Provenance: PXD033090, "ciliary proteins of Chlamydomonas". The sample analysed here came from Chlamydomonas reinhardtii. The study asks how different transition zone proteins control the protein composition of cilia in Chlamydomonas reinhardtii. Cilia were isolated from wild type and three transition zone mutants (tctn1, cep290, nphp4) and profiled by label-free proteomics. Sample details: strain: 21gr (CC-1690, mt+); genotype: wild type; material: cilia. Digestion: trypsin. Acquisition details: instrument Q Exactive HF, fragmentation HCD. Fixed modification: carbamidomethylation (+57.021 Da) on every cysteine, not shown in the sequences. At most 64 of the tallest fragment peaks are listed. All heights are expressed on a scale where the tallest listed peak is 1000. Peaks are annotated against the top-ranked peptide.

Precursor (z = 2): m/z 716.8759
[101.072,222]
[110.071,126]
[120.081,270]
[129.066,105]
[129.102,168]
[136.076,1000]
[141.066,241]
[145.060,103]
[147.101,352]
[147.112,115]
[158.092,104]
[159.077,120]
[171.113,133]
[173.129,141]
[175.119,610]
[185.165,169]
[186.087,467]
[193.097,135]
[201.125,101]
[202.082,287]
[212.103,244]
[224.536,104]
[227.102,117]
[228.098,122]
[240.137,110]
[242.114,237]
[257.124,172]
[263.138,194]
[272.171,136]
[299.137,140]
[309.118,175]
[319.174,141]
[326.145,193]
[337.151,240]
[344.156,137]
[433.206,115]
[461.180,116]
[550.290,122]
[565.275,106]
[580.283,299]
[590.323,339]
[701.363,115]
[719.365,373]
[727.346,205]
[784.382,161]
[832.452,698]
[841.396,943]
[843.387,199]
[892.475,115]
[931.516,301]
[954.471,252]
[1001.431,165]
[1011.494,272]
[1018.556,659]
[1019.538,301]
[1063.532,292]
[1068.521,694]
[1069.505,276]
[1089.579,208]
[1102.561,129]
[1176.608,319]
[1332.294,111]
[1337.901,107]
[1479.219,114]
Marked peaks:
y1 +R: 175.12
y3 +GS: 319.17
y6 +SAL: 590.32
y7 +E: 719.37
y8 +L: 832.45
y9 +V: 931.52
y10 +S: 1018.56
y11 +A: 1089.58
y12 +S: 1176.61
b3 +GGA: 186.09
b4 +A: 257.12
b5 +S: 344.16
y7-H2O: 701.36
b5-H2O: 326.15
a3: 158.09
Best candidate: GGAASASVLESALGSR
Est. probability: 99%
PTMs: none; Monoisotopic mass: 1431.7318 Da; Matched intensity: 31%; Bonds covered: 10 of 15; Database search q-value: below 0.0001; Species: Chlamydomonas reinhardtii; Precursor neutral mass: 1431.737 Da